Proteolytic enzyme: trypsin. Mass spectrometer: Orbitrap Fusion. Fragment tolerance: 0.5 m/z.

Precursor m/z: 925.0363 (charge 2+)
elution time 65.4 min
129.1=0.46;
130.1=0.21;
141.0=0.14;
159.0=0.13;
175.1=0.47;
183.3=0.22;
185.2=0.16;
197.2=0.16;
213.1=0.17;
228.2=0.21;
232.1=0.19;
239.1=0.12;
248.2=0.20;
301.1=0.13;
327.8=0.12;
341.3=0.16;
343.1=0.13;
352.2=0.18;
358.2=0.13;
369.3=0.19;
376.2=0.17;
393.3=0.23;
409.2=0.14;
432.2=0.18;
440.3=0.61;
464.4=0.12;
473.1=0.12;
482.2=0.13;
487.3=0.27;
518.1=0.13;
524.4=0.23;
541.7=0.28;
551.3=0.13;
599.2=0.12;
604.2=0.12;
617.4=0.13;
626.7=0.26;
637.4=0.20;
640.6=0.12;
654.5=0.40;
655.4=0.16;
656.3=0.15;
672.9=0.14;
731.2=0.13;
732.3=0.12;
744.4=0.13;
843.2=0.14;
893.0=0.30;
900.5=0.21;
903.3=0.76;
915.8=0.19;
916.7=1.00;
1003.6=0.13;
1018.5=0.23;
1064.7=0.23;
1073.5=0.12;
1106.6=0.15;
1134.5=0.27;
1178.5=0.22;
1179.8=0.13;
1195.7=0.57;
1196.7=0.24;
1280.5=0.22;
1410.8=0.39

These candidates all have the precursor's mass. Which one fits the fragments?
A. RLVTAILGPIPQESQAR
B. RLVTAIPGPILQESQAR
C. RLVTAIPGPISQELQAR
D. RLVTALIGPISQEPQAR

Answer: C, RLVTAIPGPISQELQAR.

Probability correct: 0.99
Assignments: 129.1 -> a1; 175.1 -> y1; 228.2 -> y2-H2O; 341.3 -> a3; 352.2 -> b3-NH3; 369.3 -> b3; 473.1 -> y8++; 487.3 -> y4; 524.4 -> b5-NH3; 637.4 -> b6-NH3; 654.5 -> b6; 655.4 -> b6 iso1; 744.4 -> y6; 1018.5 -> b10; 1195.7 -> y11; 1196.7 -> y11 iso1